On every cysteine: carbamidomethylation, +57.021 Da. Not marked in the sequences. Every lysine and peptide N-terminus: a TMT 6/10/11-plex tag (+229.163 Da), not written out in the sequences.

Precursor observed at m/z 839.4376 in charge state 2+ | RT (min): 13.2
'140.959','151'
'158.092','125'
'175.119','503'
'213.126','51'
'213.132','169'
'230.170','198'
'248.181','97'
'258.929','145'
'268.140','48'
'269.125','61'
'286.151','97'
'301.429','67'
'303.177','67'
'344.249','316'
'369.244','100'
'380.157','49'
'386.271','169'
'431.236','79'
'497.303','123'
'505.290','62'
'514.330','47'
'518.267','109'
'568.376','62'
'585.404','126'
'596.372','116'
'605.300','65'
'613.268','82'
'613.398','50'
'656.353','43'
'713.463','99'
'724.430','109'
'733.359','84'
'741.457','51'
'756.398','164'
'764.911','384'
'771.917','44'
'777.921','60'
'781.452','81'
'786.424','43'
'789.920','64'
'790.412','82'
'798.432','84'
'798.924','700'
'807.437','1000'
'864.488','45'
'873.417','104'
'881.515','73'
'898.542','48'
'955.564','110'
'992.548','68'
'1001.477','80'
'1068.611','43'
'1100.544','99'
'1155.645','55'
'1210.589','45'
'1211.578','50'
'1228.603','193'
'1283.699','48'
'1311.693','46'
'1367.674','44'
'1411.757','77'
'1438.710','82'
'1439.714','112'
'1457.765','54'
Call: RQVQGM[+15.9949]QSSQQR (almost certain)
Precursor mass error: +1.6 ppm; Bonds covered: 10 of 11; Source protein: V-type proton ATPase subunit G 2 (Atp6v1g2, Q9WTT4); Protein positions: 79-90; Measured neutral mass: 1676.861 Da
Marked peaks:
'140.959','151' ?
'158.092','125' y1-NH3
'175.119','503' y1
'213.126','51' ?
'213.132','169' ?
'230.170','198' cleaved tag
'248.181','97' ?
'258.929','145' ?
'268.140','48' ?
'269.125','61' ?
'286.151','97' y2-NH3
'301.429','67' ?
'303.177','67' y2
'344.249','316' ?
'369.244','100' ?
'380.157','49' ?
'386.271','169' b1
'431.236','79' y3
'497.303','123' b2-NH3
'505.290','62' ?
'514.330','47' b2
'518.267','109' y4
'568.376','62' ?
'585.404','126' a3
'596.372','116' b3-NH3
'605.300','65' y5
'613.268','82' ?
'613.398','50' b3
'656.353','43' ?
'713.463','99' a4
'724.430','109' b4-NH3
'733.359','84' y6
'741.457','51' b4
'756.398','164' ?
'764.911','384' ?
'771.917','44' ?
'777.921','60' ?
'781.452','81' b5-NH3
'786.424','43' ?
'789.920','64' ?
'790.412','82' ?
'798.432','84' ?
'798.924','700' ?
'807.437','1000' parent-CH4SO^2+
'864.488','45' ?
'873.417','104' y8-CH4SO
'881.515','73' b6-CH4SO
'898.542','48' ?
'955.564','110' ?
'992.548','68' ?
'1001.477','80' y9-CH4SO
'1068.611','43' ?
'1100.544','99' y10-CH4SO
'1155.645','55' ?
'1210.589','45' ?
'1211.578','50' ?
'1228.603','193' y11-CH4SO
'1283.699','48' ?
'1311.693','46' b10-CH4SO
'1367.674','44' ?
'1411.757','77' ?
'1438.710','82' ?
'1439.714','112' ?
'1457.765','54' ?

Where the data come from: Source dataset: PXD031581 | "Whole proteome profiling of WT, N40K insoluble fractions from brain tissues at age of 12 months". Sample species: Mus musculus. The sample: run type: fraction series; material: hippocampus; time: 12 months of age; extract: RIPA-insoluble fraction (8 M urea, 2% SDS); tmt mix: wild type and N40K transgenic; fraction: 30. Digested with trypsin. Instrument: Q Exactive HF; fragmentation: HCD.